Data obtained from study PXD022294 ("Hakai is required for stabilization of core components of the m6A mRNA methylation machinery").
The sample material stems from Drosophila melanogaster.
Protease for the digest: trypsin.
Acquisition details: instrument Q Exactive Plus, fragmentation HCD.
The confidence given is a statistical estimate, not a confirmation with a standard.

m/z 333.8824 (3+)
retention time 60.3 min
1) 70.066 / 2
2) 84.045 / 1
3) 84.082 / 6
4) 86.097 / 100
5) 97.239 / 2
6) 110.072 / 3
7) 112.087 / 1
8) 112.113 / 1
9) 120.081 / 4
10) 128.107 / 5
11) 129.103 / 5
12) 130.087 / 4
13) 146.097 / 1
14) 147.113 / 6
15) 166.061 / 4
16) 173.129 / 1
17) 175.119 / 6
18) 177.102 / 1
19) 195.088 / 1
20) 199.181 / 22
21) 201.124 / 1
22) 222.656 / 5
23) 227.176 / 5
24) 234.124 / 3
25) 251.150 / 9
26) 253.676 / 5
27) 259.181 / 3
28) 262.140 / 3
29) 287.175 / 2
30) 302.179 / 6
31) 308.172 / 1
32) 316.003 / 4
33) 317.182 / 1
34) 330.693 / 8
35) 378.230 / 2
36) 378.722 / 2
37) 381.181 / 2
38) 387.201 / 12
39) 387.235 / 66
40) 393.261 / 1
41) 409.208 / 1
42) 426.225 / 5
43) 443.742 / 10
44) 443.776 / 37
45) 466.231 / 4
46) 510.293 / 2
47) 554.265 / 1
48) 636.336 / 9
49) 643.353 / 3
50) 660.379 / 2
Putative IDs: {"LLLSEIRR": "99%"}
Theoretical neutral mass: 998.6237 Da | Share of listed intensity explained: 67% | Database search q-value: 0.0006 | Protein match: Proline dehydrogenase 1, mitochondrial (slgA, Q04499) | Location: 656-663 | Observed mass: 998.625 Da
Fragment matches: Imm-E-H2O 84.045; Imm-L/I 86.097; Imm-R-NH3 112.087; internal LS-CO 173.129; y(1) 175.119; a(2) 199.181; internal LS 201.124; y(3)++ 222.656; b(2) 227.176; y(4)++ 287.175; y(5)++ 330.693; y(6)-H2O++ 378.230; y(6)-NH3++ 378.722; y(6)++ 387.235; y(7)++ 443.776; y(5)-NH3 643.353; y(5) 660.379